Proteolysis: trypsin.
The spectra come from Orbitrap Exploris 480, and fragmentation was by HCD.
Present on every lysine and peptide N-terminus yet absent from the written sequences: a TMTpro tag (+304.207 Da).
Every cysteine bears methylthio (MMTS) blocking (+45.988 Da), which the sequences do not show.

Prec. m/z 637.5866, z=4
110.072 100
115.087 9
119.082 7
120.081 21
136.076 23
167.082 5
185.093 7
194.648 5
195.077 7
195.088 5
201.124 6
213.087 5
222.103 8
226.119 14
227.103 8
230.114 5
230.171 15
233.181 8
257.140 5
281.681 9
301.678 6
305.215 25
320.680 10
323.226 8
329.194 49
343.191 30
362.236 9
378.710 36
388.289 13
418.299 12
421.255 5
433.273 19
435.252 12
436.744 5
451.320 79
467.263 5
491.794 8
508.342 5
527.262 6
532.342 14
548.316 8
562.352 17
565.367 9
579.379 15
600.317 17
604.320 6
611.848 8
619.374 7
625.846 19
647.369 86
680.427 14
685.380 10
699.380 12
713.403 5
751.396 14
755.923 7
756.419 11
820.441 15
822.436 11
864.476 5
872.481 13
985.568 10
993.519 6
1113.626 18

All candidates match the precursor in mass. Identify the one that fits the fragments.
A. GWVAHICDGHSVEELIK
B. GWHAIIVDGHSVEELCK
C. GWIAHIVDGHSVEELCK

Answer: B (GWHAIIVDGHSVEELCK). The b and y ions that match come to 4 for A, 11 for B and 7 for C.

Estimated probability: 99%
Fragment assignments:
y1	451.320
y2	600.317
y3	713.403
b1	362.236
b2	548.316
b3	685.380
b3++	343.191
b4	756.419
b4++	378.710
b5++	435.252
b6++	491.794
imm H	110.072
tag ion	305.215